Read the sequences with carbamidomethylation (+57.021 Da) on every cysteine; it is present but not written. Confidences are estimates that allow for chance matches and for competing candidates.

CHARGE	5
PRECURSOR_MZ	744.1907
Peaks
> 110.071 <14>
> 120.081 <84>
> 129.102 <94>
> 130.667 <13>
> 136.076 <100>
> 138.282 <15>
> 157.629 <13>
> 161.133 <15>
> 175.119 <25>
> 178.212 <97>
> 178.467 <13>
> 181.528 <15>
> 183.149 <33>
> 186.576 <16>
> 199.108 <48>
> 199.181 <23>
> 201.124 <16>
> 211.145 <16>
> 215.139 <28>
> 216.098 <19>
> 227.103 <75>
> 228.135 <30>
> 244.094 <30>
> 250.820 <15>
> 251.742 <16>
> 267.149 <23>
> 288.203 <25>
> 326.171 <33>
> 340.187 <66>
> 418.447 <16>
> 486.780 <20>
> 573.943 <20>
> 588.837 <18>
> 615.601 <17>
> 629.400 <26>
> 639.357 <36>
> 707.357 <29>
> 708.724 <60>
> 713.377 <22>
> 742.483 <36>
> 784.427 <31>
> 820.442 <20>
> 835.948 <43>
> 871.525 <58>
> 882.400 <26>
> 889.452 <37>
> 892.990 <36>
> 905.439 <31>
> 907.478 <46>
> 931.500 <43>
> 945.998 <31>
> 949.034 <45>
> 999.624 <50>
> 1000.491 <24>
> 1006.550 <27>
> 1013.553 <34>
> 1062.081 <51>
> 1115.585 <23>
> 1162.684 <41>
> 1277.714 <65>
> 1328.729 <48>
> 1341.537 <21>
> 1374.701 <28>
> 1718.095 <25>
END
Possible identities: no peptide assigned
Measured neutral mass: 3715.917 Da

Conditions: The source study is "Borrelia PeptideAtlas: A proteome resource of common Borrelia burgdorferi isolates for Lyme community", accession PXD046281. Organism: Borreliella burgdorferi. Conditions of this sample: run type: fraction series; strain: B31-5A4; extract: total proteome, high pH reversed-phase fractionation; fraction: fraction 11.